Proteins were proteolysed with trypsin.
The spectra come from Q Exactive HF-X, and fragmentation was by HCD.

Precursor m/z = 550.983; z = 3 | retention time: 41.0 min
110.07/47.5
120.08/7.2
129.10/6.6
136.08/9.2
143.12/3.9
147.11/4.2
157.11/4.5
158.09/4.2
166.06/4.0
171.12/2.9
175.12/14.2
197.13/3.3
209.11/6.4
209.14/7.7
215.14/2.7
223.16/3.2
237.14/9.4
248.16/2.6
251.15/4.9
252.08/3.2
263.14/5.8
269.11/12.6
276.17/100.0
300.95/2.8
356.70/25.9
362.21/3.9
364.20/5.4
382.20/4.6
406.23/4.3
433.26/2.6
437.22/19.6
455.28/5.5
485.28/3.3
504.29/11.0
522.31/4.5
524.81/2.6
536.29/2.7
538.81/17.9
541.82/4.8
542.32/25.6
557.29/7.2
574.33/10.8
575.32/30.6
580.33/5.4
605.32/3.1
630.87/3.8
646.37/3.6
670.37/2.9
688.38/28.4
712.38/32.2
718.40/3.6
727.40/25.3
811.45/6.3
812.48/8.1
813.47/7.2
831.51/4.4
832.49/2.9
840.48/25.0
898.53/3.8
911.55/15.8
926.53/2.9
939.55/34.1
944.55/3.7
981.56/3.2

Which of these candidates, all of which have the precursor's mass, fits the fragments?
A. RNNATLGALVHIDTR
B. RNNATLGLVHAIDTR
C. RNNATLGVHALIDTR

Choose B, RNNATLGLVHAIDTR.

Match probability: 99%
Interpreted peaks: Imm-H 110.07 | int. LG-CO 143.12 | y1-H2O 157.11 | y1-NH3 158.09 | int. LG 171.12 | y1 175.12 | int. TL-H2O 197.13 | int. HA 209.11 | int. VH-CO 209.14 | int. TL 215.14 | int. VH 237.14 | y2 276.17 | y6 2+ 356.70 | b7 2+ 364.20 | y7 2+ 406.23 | int. HAID 437.22 | y4 504.29 | b10 2+ 538.81 | b5 557.29 | b11 2+ 574.33 | y5 575.32 | b12 2+ 630.87 | b6 670.37 | b13 2+ 688.38 | y6 712.38 | b7 727.40 | y7 811.45 | a8 812.48 | b8 840.48 | a9 911.55 | b9 939.55 | y9 981.56
Probably co-isolated: RGLQPFGGIR [z=2] - b4 455.28 | y6 646.37 | b9 926.53 | y9 944.55